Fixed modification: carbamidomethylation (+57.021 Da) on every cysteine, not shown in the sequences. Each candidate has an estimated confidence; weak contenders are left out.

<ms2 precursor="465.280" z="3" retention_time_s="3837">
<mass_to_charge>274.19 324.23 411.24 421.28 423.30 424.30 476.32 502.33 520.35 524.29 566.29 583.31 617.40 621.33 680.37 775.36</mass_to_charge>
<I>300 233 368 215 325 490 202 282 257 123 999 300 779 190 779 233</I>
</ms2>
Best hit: VPLLPPPPPPDVR 0.99
Molecular formula: C67H108N16O16
Monoisotopic mass: 1392.8129 Da
Explained intensity: 74%
Backbone bonds with an ion: 6 of 12
Precursor neutral mass: 1392.818 Da
Residues whose order the peaks leave open: V1-L4, P9-D11, V12-R13
Fragment assignments:
  274.19 y2+
  324.23 PLL internal
  421.28 PLLP internal
  423.30 b4+
  502.33 b5-H2O+
  520.35 b5+
  566.29 y5-NH3+
  583.31 y5+
  617.40 b6+
  680.37 y6+

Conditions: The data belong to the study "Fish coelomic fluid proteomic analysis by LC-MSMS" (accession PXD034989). The digestion used trypsin. Data acquired on timsTOF Pro.